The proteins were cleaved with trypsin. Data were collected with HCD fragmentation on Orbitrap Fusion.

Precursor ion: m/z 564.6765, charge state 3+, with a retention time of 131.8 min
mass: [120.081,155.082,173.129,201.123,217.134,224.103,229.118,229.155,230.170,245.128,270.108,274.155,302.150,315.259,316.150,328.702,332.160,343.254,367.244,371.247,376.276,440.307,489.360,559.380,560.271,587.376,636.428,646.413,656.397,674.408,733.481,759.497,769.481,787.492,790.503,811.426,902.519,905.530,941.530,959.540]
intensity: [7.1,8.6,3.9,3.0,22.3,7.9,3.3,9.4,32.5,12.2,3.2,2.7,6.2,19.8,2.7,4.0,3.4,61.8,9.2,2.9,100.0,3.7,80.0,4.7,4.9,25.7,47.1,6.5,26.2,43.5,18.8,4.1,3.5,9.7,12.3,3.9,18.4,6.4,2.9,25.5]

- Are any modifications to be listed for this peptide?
  Yes, record a TMT 6/10/11-plex tag on the N-terminus and a TMT 6/10/11-plex tag on K11.

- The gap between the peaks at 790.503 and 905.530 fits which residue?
  Gap of 115.027 observed, consistent with residue mass 115.027 for aspartate (D).

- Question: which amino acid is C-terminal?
  Lysine (K).

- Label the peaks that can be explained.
  376.276 is y1+, 489.360 is y2+, 636.428 is y3+, 733.481 is y4+, 367.244 is y4++, 790.503 is y5+, 905.530 is y6+, 343.254 is b1+, 440.307 is b2+, 587.376 is b3+, 674.408 is b4+, 787.492 is b5+, 902.519 is b6+, 959.540 is b7+, 656.397 is b4-H2O+, 769.481 is b5-H2O+, 941.530 is b7-H2O+, 315.259 is a1+, 559.380 is a3+, 646.413 is a4+, 759.497 is a5+, 155.082 is int GP, 173.129 is int SL-CO, 201.123 is int SL, 217.134 is int PF-CO, 229.118 is int LD, 245.128 is int PF, 270.108 is int DGP, 302.150 is int GPF, 316.150 is int SLD, 332.160 is int PFS, 560.271 is int PFSLD, 120.081 is immonium F, 230.170 is tag ion

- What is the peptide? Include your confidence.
  [TMT6plex]-IPFSLDGPFIK[TMT6plex]
Est. probability: 99%

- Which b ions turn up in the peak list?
  b1, b2, b3, b4, b5, b6 and b7.